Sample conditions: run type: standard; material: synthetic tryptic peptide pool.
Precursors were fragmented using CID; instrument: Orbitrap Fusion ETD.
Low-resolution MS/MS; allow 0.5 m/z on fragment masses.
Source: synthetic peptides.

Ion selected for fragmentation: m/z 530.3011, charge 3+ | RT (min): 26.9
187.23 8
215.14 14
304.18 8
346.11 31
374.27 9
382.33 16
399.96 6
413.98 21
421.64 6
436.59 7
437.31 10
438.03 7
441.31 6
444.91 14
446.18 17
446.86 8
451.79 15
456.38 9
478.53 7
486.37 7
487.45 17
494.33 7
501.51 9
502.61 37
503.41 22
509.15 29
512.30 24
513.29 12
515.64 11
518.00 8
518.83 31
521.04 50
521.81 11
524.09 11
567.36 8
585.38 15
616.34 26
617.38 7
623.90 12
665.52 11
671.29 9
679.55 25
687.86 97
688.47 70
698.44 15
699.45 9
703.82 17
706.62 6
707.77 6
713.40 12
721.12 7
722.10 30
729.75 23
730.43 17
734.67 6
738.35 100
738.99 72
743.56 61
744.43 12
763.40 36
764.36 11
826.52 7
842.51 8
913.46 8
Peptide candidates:
  ITKLELQM[+15.9949]NQNIK - secure, 99%
PTMs: oxidation on M8; Theoretical neutral mass: 1587.8654 Da; Explained intensity: 41%; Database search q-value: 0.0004; Observed mass: 1587.881 Da; Order not shown by the fragments: N9-Q10
What each peak is: 738.35 = y12^2, 687.86 = y11^2, 502.61 = y8^2 or y4, 763.40 = y6, 722.10 = b12^2, 616.34 = y5, 413.98 = b7^2, 446.18 = y7^2, 487.45 = b8^2, 382.33 = y6^2, 698.44 = b6, 585.38 = b5, 215.14 = b2, 623.90 = y10^2, 665.52 = b11^2, 764.36 = y6 isotope, 374.27 = y3, 456.38 = b4, 187.23 = a2, 617.38 = y5 isotope, 826.52 = b7